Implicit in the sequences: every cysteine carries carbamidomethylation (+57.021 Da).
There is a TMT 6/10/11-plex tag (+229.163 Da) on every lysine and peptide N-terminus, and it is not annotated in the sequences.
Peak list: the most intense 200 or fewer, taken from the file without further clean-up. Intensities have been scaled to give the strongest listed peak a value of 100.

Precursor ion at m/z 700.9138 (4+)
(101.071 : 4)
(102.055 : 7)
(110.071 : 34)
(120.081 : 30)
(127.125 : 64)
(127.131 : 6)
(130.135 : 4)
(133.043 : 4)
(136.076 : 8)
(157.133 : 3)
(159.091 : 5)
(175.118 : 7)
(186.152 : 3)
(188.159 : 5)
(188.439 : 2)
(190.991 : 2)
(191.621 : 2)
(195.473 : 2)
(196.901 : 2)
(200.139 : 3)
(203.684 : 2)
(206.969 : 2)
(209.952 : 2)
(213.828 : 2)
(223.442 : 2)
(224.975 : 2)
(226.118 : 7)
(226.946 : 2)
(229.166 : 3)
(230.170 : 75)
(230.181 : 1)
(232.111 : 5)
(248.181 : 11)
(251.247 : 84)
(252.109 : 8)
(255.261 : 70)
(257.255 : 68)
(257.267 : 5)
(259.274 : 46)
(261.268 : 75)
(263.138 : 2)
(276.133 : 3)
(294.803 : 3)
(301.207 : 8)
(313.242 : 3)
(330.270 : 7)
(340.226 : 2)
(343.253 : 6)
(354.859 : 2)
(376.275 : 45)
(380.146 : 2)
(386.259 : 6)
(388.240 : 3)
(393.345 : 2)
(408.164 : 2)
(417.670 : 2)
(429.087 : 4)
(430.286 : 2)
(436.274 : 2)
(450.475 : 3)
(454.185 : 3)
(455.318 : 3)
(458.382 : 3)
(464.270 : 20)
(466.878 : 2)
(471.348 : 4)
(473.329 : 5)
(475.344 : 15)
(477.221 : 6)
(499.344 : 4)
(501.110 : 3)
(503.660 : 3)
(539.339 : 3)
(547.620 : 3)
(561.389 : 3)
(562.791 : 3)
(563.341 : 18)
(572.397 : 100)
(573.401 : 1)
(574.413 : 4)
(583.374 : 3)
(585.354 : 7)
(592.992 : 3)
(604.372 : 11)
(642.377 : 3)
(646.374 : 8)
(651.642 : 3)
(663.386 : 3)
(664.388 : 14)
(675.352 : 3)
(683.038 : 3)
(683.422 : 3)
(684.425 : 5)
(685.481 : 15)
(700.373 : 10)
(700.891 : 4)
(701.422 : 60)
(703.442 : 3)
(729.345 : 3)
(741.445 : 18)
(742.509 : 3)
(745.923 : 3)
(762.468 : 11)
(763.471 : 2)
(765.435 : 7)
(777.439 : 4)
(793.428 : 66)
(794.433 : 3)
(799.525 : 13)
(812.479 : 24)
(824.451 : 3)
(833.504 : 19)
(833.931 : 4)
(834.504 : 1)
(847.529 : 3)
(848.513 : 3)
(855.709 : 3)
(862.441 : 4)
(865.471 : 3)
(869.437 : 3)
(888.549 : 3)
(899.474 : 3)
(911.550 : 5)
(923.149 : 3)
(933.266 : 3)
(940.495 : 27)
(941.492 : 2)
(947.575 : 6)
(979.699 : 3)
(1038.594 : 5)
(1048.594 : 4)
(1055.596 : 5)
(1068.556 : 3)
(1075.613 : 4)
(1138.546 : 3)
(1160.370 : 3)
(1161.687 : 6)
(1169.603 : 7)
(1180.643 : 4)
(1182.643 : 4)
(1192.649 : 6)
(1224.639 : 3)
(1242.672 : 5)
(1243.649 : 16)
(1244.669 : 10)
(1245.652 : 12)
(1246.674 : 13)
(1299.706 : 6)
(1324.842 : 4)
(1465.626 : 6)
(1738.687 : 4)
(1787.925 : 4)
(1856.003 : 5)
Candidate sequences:
  AYVTEFQTLKPQHNLPVK (0.99)
Mods: only the fixed ones
Formula: C122[13C]12H213N28[15N]3O33
Calculated monoisotopic mass: 2799.6256 Da
Precursor error: +0.2 ppm
Matched intensity: 40%
Source protein: Deleted in lung and esophageal cancer protein 1 (MGAL_10B017190, A0A8B6CZ47)
Order not fixed by the main ion series: L9-K10, P11-H13
Ion assignments: 101.07 Imm-Q, 102.06 Imm-E, 110.07 Imm-H, 120.08 Imm-F, 127.13 reporter ion, 127.13 reporter ion, 130.14 reporter ion, 136.08 Imm-Y, 230.17 whole tag, 301.21 b1, 376.28 y1, 436.27 a2, 464.27 b2, 475.34 y2, 477.22 internal-PQHN, 563.34 b3, 572.40 y3, 573.40 y3 M+1, 583.37 internal-KPQ, 646.37 b4-H2O, 664.39 b4, 685.48 y4, 765.44 a5, 793.43 b5, 794.43 b5 M+1, 799.53 y5, 940.50 b6, 941.49 b6 M+1, 1068.56 b7, 1161.69 y8, 1169.60 b8
Likely co-fragmented peptide: IQNGVTSNVNTGLVVK [z=3] - 574.41 y3, 585.35 b3, 642.38 b4, 741.45 b5

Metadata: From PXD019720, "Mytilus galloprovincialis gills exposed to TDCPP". Sample organism: Mytilus galloprovincialis. Sample conditions: run type: fraction series; material: gills; mixed conditions: control, solvent control (acetone) and TDCPP 10 µg/L at 7 and 28 days; extract: high pH reversed-phase peptide fraction; fraction: fraction 7. Proteolysis: trypsin. Recorded on LTQ Orbitrap Elite.